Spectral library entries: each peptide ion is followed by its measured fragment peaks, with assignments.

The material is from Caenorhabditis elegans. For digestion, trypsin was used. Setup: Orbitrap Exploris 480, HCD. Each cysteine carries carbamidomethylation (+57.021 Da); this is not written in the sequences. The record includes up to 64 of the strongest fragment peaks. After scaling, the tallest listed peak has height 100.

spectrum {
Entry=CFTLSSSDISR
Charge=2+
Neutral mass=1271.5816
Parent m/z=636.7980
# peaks
120.080 = 23.0 [Imm-F]
129.101 = 7.9
130.086 = 2.3
133.042 = 15.3 [a1]
136.075 = 11.6
147.112 = 5.2
159.112 = 4.0
161.038 = 3.4
169.133 = 2.3
173.128 = 2.8 [LS-CO internal]
175.118 = 11.4 [y1]
187.108 = 3.4
187.143 = 6.9 [TL-CO internal]
189.101 = 8.6
201.122 = 2.8 [LS internal]
214.154 = 2.8
215.138 = 4.6 [TL internal]
217.097 = 7.6
233.163 = 6.4
235.089 = 4.9
249.121 = 4.6 [FT internal]
261.158 = 2.3
262.100 = 2.5 [SSS internal]
262.150 = 5.6 [y2]
263.083 = 7.2
265.116 = 8.6
280.110 = 89.3 [a2]
293.112 = 10.9
308.105 = 38.0 [b2]
365.127 = 3.9
375.234 = 11.8 [y3]
376.232 = 3.0
391.142 = 28.3 [b3-H2O]
392.136 = 5.6
409.152 = 33.6 [b3]
474.242 = 5.4 [y9-H2O²⁺]
476.230 = 3.4
477.217 = 2.9
490.267 = 3.2
504.228 = 4.6 [b4-H2O]
577.292 = 8.8 [y5]
619.290 = 4.7
619.774 = 2.6
627.796 = 8.2
628.287 = 8.2 [prec-NH3²⁺]
652.320 = 2.9
664.322 = 34.0 [y6]
733.344 = 4.4 [y7-H2O]
745.394 = 3.7
751.354 = 84.9 [y7]
781.367 = 3.7
795.369 = 3.6
864.437 = 52.4 [y8]
880.439 = 4.2
921.460 = 2.5
947.484 = 8.4
948.471 = 3.7
965.484 = 100.0 [y9]
967.507 = 3.8
973.500 = 4.2
979.512 = 6.4
1002.534 = 3.3
1011.435 = 11.4 [b9]
1112.552 = 8.4 [y10]
}
Reliability: very high, 99%

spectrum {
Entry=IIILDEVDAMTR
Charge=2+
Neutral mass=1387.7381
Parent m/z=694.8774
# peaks
129.101 = 12.3
199.180 = 100.0 [a2]
227.174 = 88.8 [b2]
340.260 = 16.8 [b3]
342.198 = 13.4 [ILD internal]
351.206 = 12.2
394.537 = 11.0
558.374 = 11.4
593.267 = 14.2 [y5]
692.337 = 26.4 [y6]
821.375 = 20.3 [y7]
936.397 = 70.9 [y8]
1049.480 = 73.6 [y9]
1162.572 = 90.3 [y10]
1163.592 = 22.6
}
Reliability: very high, 99%

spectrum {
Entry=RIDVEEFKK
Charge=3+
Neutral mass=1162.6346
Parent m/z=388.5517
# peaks
120.080 = 12.3 [Imm-F]
129.102 = 57.3 [y1-H2O]
130.049 = 3.6
130.086 = 7.1 [y1-NH3]
133.060 = 1.2
136.075 = 1.1
147.112 = 12.3 [y1]
157.107 = 1.2
175.119 = 2.9
187.106 = 1.5
193.112 = 1.6 [b3²⁺]
197.127 = 2.5
199.179 = 1.2
201.122 = 2.8 [ID-CO internal]
211.640 = 5.4 [y3²⁺]
215.137 = 2.3
219.642 = 1.1
225.171 = 1.0
228.648 = 1.5
229.117 = 1.5 [ID internal]
241.082 = 1.1 [EE-H2O internal]
242.196 = 2.3 [a2]
249.122 = 1.8
257.195 = 2.4 [y2-H2O]
258.179 = 1.4 [y2-NH3]
259.092 = 2.8 [EE internal]
267.156 = 7.5 [y4-H2O²⁺]
269.209 = 1.5
270.191 = 10.4 [b2]
275.206 = 10.9 [y2]
276.169 = 11.3 [FK internal]
276.206 = 1.1
294.180 = 1.8
296.207 = 1.0
304.160 = 1.9
313.234 = 4.8
322.671 = 2.3
331.677 = 10.2 [y5-H2O²⁺]
367.206 = 1.6 [b3-H2O]
368.191 = 2.4 [b3-NH3]
371.225 = 2.8
382.546 = 2.5 [prec-H2O³⁺]
385.217 = 100.0 [b3]
405.211 = 1.7 [EFK internal]
422.274 = 11.5 [y3]
456.291 = 3.5 [a4]
484.285 = 42.8 [b4]
515.275 = 1.9
518.275 = 4.3
531.282 = 1.2
532.285 = 1.7
533.302 = 10.1 [y4-H2O]
551.316 = 18.0 [y4]
585.330 = 2.6 [a5]
613.326 = 15.4 [b5]
644.343 = 3.3
645.335 = 1.9
662.349 = 11.1 [y5-H2O]
663.342 = 3.9
680.357 = 12.0 [y5]
714.376 = 1.5 [a6]
742.367 = 6.4 [b6]
861.446 = 1.0 [a7]
889.442 = 1.5 [b7]
}
Reliability: very high, 99%

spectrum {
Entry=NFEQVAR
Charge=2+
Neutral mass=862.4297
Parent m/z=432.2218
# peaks
120.069 = 2.1
120.080 = 41.6 [Imm-F]
130.065 = 10.3
145.908 = 1.2
147.112 = 2.3
148.027 = 1.0
156.098 = 1.4
158.091 = 2.9 [y1-NH3]
172.075 = 2.6
172.389 = 1.1
175.086 = 10.4
175.118 = 15.6 [y1]
189.102 = 1.6
192.615 = 1.2
200.071 = 1.5
216.113 = 1.8
217.096 = 15.0
228.139 = 2.8
229.128 = 3.5 [y2-NH3]
234.122 = 75.6 [a2]
235.130 = 8.4
240.096 = 2.3 [EQ-H2O internal]
241.097 = 2.0
245.091 = 9.2 [b2-NH3]
246.155 = 17.9 [y2]
249.124 = 6.3 [FE-CO internal]
258.107 = 2.1 [EQ internal]
260.195 = 1.8
262.118 = 14.3 [b2]
277.116 = 4.0 [FE internal]
287.102 = 3.0
314.113 = 1.9
315.094 = 1.5
329.109 = 1.4
332.122 = 3.6
339.094 = 1.4
339.166 = 1.9 [EQV-H2O internal]
345.222 = 17.6 [y3]
357.107 = 10.1
357.172 = 1.9 [EQV internal]
374.134 = 1.7 [b3-NH3]
375.200 = 3.5 [y6²⁺]
380.191 = 6.1
391.159 = 7.8 [b3]
406.187 = 3.0
415.199 = 6.0
455.272 = 4.2 [y4-H2O]
456.255 = 8.5 [y4-NH3]
457.253 = 2.2
473.280 = 58.6 [y4]
475.003 = 1.4
567.286 = 3.5
584.310 = 13.3 [y5-H2O]
585.303 = 7.7
602.322 = 100.0 [y5]
716.543 = 1.4
741.367 = 1.4
749.389 = 10.7 [y6]
759.374 = 64.0
760.537 = 1.9
}
Reliability: very high, 99%